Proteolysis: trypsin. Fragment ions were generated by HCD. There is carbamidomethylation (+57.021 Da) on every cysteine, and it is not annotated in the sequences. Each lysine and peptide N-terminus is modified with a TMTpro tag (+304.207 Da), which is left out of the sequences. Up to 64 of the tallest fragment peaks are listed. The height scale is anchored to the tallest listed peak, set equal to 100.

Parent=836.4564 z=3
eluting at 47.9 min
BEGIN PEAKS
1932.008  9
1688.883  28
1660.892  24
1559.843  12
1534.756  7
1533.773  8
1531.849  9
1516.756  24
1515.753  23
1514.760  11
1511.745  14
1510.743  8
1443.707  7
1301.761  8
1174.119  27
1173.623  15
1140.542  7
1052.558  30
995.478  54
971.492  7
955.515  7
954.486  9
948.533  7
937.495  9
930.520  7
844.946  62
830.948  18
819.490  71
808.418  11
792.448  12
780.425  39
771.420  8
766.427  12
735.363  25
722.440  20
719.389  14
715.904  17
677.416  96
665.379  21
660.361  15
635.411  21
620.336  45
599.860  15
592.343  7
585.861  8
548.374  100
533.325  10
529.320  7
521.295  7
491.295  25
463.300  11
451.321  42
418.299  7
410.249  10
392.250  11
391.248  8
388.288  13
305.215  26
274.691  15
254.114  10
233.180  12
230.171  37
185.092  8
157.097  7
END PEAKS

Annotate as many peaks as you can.
157.097 is PS-CO internal, 185.092 is PS internal, 274.691 is y2^2+, 305.215 is whole tag, 392.250 is b1, 410.249 is y5^2+, 451.321 is y1, 521.295 is b2, 548.374 is y2, 599.860 is b8^2+, 635.411 is y3, 660.361 is b3-NH3, 665.379 is b9^2+, 715.904 is b10^2+, 722.440 is y4, 771.420 is b11-H2O^2+, 780.425 is b11^2+, 819.490 is y5, 844.946 is b12^2+, 930.520 is y6-H2O, 948.533 is y6, 955.515 is b6-NH3, 971.492 is b15-H2O^2+, 1531.849 is a11, 1559.843 is b11, 1660.892 is a12, 1688.883 is b12

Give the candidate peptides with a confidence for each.
SERPPTILMTEEPSSPK, good

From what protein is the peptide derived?
F-actin-uncapping protein LRRC16A (CARMIL1, Q5VZK9), residues 1080 to 1096.

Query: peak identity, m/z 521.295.
For m/z 521.295, the assignment is b2: the first 2 residues (SE), charge 1+.

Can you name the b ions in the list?
b1, b2, b8, b9, b10, b11 and b12.